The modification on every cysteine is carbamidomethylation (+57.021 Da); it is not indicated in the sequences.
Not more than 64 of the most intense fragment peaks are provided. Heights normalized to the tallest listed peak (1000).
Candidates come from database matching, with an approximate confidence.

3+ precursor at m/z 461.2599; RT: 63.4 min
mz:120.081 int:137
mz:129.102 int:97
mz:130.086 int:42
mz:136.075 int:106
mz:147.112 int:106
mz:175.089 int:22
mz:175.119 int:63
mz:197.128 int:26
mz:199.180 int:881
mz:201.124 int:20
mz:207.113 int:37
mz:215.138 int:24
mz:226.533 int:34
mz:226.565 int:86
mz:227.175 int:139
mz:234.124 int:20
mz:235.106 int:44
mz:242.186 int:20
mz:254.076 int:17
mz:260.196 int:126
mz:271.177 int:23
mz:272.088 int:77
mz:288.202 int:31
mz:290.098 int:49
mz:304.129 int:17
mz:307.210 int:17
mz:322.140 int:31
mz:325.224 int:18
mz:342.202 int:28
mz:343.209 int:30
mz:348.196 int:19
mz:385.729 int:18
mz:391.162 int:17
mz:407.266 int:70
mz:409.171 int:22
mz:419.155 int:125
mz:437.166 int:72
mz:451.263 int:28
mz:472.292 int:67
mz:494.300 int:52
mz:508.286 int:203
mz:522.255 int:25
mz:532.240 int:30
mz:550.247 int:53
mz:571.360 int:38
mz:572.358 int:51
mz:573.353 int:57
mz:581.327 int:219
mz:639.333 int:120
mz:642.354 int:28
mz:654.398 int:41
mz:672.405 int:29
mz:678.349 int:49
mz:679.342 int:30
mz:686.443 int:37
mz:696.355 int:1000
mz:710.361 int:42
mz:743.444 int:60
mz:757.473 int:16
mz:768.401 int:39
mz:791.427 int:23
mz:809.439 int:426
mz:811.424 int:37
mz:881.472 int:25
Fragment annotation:
y1 +R	175.119
y2 +I	288.202
y3 +Y	451.263
y4 +G	508.286
y5 +M	639.333
y6 +A	710.361
b3 +KPV	325.224
b4 +F	472.292
b5 +V	571.360
b6 +T	672.405
b7 +A	743.444
y2-NH3	271.177
b3-H2O	307.210
b6-H2O	654.398
immonium F	120.081
immonium Y	136.075
Interpretation: KPVFVTAMGYIR
Posterior probability: 99%
Alternative assignments: none found
Mods: none | Chemical formula: C65H104N16O15S | Mass error: -0.7 ppm | Share of listed intensity explained: 18% | From protein: Periplasmic protein involved in polysaccharide export (Ferpe_0100, H9U9R9) | Protein positions: 793-804 | Order not shown by the fragments: K1-V3
Apparently also in the isolation window: LLDSSFLK, charge 2, m/z 461.77; its peaks: y1 147.112, b2 227.175, y2 260.196, b3 342.202, y3 407.266, y4 494.300, y5 581.327, y6 696.355, y7 809.439

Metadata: Biological source: Fervidobacterium pennivorans DSM 9078. Conditions of this sample: strain: DSM 9078; genome: CP003260. Proteolysis: trypsin. The spectra were recorded on Orbitrap Exploris 480.